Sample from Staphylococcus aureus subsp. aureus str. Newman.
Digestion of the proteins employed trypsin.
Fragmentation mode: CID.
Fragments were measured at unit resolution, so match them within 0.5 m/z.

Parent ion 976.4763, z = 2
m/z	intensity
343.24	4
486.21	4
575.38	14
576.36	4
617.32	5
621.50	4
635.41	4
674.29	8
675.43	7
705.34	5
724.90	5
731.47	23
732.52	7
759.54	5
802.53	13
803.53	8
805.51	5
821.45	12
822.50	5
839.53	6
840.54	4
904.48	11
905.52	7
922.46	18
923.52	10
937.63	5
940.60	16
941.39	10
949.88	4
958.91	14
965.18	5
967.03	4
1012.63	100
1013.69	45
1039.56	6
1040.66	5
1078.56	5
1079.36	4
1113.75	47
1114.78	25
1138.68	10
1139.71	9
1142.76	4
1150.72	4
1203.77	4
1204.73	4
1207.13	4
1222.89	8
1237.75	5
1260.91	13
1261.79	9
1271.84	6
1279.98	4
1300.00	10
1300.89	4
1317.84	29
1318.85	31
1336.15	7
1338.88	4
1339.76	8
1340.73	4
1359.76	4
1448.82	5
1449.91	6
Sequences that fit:
* SIDTSMGFTPLAGVTMGTR[+10.0083] (confidence 99%)
Chemical formula: C76[13C]6H136N18[15N]4O28S2
Monoisotopic mass: 1950.9419 Da
Bonds covered: 9 of 18
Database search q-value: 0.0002
Protein: Acetate kinase (ackA, A6QHP5)
Position in protein: 222-240
Peak assignments:
343.24	4	y3
486.21	4	b5-H2O
575.38	14	y5
576.36	4	y5 13C
617.32	5	b6-H2O
621.50	4	?
635.41	4	b6
674.29	8	?
675.43	7	?
705.34	5	?
724.90	5	?
731.47	23	y7
732.52	7	y7 13C
759.54	5	?
802.53	13	y8
803.53	8	y8 13C
805.51	5	?
821.45	12	b8-H2O
822.50	5	b8-H2O 13C
839.53	6	b8
840.54	4	b8 13C
904.48	11	?
905.52	7	?
922.46	18	b9-H2O
923.52	10	b9-H2O 13C
937.63	5	?
940.60	16	b9
941.39	10	?
949.88	4	?
958.91	14	?
965.18	5	?
967.03	4	?
1012.63	100	y10
1013.69	45	y10 13C
1039.56	6	?
1040.66	5	?
1078.56	5	?
1079.36	4	?
1113.75	47	y11
1114.78	25	y11 13C
1138.68	10	?
1139.71	9	?
1142.76	4	?
1150.72	4	b11
1203.77	4	b12-H2O
1204.73	4	?
1207.13	4	?
1222.89	8	?
1237.75	5	?
1260.91	13	y12
1261.79	9	y12 13C
1271.84	6	?
1279.98	4	?
1300.00	10	?
1300.89	4	?
1317.84	29	y13
1318.85	31	?
1336.15	7	?
1338.88	4	?
1339.76	8	?
1340.73	4	?
1359.76	4	b14-H2O
1448.82	5	y14
1449.91	6	?